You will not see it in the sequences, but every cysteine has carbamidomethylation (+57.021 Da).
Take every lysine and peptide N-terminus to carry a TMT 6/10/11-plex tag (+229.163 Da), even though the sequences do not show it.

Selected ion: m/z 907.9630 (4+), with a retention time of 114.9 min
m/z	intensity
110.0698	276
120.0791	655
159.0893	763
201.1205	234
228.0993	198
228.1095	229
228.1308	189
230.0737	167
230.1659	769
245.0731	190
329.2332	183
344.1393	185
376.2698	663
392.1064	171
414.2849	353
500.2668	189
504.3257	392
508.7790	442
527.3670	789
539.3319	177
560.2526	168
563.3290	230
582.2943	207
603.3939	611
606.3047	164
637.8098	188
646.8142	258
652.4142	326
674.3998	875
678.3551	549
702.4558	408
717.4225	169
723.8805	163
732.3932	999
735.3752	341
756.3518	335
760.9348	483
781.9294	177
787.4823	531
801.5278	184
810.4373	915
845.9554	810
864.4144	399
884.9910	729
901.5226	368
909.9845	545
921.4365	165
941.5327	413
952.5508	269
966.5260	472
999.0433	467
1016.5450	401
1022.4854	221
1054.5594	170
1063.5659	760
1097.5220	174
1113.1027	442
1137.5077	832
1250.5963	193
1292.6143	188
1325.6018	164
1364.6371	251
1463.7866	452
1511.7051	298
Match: VFSN[Deamidated]GEGTDINFWIQAGVPGASLRDDLYK (0.99)
Formula: C159[13C]8H252N38[15N]2O50; Error: -10.6 ppm; Intensity explained: 49%; Cleavages seen: 20 of 28; Precursor neutral mass: 3627.823 Da; Order not fixed by the main ion series: F2-S3, P19-D26
Matched peaks:
y_1	376.2698
y_2	539.3319
y_3	652.4142
y_11	1463.7866
y_11^2	732.3932
y_12^2	781.9294
y_13^2	810.4373
y_14^2	845.9554
y_15^2	909.9845
y_16^2	966.5260
b_1	329.2332
b_3	563.3290
b_4	678.3551
b_5	735.3752
b_6	864.4144
b_7	921.4365
b_8	1022.4854
b_9	1137.5077
b_10	1250.5963
b_11	1364.6371
b_12	1511.7051
y_11-NH3^2	723.8805
int. SL	201.1205
int. IN	228.1308
int. DDL	344.1393
immonium F	120.0791
immonium W	159.0893
cleaved tag	230.1659

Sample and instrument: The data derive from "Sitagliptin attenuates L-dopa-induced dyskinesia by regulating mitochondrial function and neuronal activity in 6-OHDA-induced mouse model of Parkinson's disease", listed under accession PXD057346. Sample species: Mus musculus. The sample: run type: fraction series; material: striatum; mixed conditions: vehicle + L-dopa and sitagliptin + L-dopa; fraction: fraction 09. Enzyme used for proteolysis: trypsin. Instrument = Orbitrap Exploris 240; fragmentation = HCD.